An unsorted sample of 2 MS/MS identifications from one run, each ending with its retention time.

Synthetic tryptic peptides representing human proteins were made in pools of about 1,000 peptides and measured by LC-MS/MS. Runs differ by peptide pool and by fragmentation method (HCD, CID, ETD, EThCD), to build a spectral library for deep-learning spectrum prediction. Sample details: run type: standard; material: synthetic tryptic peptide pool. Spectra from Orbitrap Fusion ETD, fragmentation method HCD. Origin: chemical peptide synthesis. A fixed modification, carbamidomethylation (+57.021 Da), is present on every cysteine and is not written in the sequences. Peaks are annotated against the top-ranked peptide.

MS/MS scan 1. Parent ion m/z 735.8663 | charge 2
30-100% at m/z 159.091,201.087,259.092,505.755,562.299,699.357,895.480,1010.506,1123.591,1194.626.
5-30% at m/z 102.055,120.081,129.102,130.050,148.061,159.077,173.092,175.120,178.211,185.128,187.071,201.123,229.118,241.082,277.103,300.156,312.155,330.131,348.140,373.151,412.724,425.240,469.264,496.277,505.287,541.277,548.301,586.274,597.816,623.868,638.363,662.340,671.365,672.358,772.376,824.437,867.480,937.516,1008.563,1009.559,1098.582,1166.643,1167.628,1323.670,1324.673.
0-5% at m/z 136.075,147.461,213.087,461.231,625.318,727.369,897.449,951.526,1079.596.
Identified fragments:
| m/z | ion |
|---|---|
| 102.055 | E immonium |
| 130.050 | y1-H2O |
| 148.061 | y1 |
| 159.077 | a2 |
| 159.091 | W immonium |
| 173.092 | internal AE-CO |
| 185.128 | internal LA |
| 187.071 | b2 |
| 201.087 | internal AE |
| 201.123 | internal DL-CO |
| 229.118 | internal DL |
| 259.092 | y2-H2O |
| 277.103 | y2 |
| 300.156 | internal DLA |
| 312.155 | internal PVD |
| 330.131 | y3-H2O |
| 348.140 | y3 |
| 373.151 | b3 |
| 425.240 | internal LPVD |
| 496.277 | internal PVDLA |
| 505.755 | b9 2+ |
| 541.277 | y10-NH3 2+ |
| 562.299 | b10 2+ |
| 586.274 | b5 |
| 597.816 | b11 2+ |
| 625.318 | internal PVDLAE |
| 662.340 | b12 2+ |
| 671.365 | a6 |
| 672.358 | a6 M+1 |
| 699.357 | b6 |
| 772.376 | y7 |
| 867.480 | a8 |
| 895.480 | b8 |
| 1010.506 | b9 |
| 1098.582 | y10 |
| 1123.591 | b10 |
| 1166.643 | a11 |
| 1167.628 | a11 M+1 |
| 1194.626 | b11 |
| 1323.670 | b12 |
| 1324.673 | b12 M+1 |
Matches:
1. DAWGRLPVDLAEE: 99%
Recorded at 46.5 min

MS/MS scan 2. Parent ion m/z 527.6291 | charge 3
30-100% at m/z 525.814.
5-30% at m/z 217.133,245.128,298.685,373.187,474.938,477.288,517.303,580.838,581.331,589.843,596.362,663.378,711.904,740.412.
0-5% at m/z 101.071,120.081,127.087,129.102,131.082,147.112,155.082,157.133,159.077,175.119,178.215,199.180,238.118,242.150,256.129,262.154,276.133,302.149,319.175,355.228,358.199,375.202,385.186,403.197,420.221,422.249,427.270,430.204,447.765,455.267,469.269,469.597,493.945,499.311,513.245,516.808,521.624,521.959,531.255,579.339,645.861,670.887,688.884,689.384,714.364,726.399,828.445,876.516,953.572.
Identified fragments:
| m/z | ion |
|---|---|
| 101.071 | Q immonium |
| 120.081 | F immonium |
| 127.087 | internal GP-CO |
| 131.082 | a2 |
| 155.082 | internal GP |
| 159.077 | b2 |
| 175.119 | y1 |
| 217.133 | internal PF-CO |
| 238.118 | b3-H2O |
| 245.128 | internal PF |
| 256.129 | b3 |
| 276.133 | internal FQ |
| 298.685 | y5 2+ |
| 302.149 | internal GPF |
| 355.228 | y6 2+ |
| 373.187 | internal PFQ |
| 375.202 | a4 |
| 385.186 | b4-H2O |
| 403.197 | b4 |
| 422.249 | internal PPAR |
| 430.204 | internal GPFQ |
| 455.267 | internal PPFL |
| 474.938 | y12 3+ |
| 477.288 | y8 2+ |
| 493.945 | y13 3+ |
| 499.311 | y4 |
| 513.245 | b5-H2O |
| 517.303 | y9-NH3 2+ |
| 521.624 | parent-H2O 3+ |
| 521.959 | parent-H2O 3+ M+1 |
| 525.814 | y9 2+ |
| 531.255 | b5 |
| 579.339 | y5-NH3 |
| 581.331 | y10-NH3 2+ |
| 589.843 | y10 2+ |
| 596.362 | y5 |
| 663.378 | y11 2+ |
| 711.904 | y12 2+ |
| 714.364 | internal PFQPPF |
| 740.412 | y13 2+ |
| 953.572 | y8 |
Matches:
1. TGPFQPPFLPPARR: 99%
Recorded at 40.3 min